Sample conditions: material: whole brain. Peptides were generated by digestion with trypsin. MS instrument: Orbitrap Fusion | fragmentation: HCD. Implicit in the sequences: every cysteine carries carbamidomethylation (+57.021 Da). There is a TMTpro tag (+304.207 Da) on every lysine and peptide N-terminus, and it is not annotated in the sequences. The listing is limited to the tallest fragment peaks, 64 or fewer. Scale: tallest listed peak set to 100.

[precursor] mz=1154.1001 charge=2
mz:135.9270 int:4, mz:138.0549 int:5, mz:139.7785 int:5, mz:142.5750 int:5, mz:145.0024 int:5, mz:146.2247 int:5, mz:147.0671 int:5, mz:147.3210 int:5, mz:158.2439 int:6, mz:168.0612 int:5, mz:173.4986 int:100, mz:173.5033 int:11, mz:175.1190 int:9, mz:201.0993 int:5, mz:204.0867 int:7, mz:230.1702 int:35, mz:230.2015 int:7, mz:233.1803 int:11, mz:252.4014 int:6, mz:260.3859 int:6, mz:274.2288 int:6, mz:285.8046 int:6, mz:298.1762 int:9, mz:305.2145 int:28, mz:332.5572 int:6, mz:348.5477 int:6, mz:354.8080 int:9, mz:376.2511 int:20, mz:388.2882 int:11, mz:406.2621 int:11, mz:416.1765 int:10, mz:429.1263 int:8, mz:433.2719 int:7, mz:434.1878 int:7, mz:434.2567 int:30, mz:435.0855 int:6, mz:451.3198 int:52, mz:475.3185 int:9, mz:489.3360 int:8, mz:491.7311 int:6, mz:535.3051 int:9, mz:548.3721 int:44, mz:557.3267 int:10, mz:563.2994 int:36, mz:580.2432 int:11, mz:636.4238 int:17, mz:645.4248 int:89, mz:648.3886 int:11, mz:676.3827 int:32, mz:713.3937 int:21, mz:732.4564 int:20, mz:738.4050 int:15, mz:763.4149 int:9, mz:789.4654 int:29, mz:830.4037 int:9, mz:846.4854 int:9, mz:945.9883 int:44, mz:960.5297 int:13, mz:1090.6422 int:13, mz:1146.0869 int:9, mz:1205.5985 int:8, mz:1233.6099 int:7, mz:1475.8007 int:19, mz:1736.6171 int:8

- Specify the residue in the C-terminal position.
  K (lysine).

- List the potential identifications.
  EELLGNEDEQNSPPK
Conf.: 99%

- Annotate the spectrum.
  305.2145 intact tag | 406.2621 a1+ | 434.2567 b1+ | 451.3198 y1+ | 535.3051 a2+ | 548.3721 y2+ | 563.2994 b2+ | 645.4248 y3+ | 648.3886 a3+ | 676.3827 b3+ | 732.4564 y4+ | 789.4654 b4+ | 846.4854 b5+ | 960.5297 b6+